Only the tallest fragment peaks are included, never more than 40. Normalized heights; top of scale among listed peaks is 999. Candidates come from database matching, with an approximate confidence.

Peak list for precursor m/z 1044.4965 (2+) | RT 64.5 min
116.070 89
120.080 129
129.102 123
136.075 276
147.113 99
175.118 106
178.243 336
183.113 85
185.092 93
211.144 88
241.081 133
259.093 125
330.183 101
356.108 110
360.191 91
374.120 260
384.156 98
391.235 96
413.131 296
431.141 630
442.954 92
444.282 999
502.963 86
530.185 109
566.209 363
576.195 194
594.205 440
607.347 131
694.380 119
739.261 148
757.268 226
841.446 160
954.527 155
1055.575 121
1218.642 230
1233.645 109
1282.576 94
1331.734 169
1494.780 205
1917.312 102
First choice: [Acetyl]-TDDGYYIYTLFSYPSIK
Probability correct: 80%
Precursor neutral mass: 2086.978 Da
Identified fragments: y1 147.113, y4 444.282, y5 607.347, y6 694.380, y7 841.446, y8 954.527, y9 1055.575, y10 1218.642, y11 1331.734, y12 1494.780, b2 259.093, b3 374.120, b4 431.141, b5 594.205, b6 757.268, y1-H2O 129.102, b2-H2O 241.081, b3-H2O 356.108, b4-H2O 413.131, b5-H2O 576.195, b6-H2O 739.261, a1 116.070, a5 566.209, internal PS 185.092, internal GYY 384.156, F immonium 120.080, Y immonium 136.075

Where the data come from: This one is from Prevotella intermedia ATCC 25611 = DSM 20706. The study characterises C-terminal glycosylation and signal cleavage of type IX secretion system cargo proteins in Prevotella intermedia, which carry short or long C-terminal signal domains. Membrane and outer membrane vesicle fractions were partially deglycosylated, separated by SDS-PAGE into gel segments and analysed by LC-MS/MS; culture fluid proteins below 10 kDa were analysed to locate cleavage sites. Digestion was done with trypsin. Run on Orbitrap Fusion Lumos.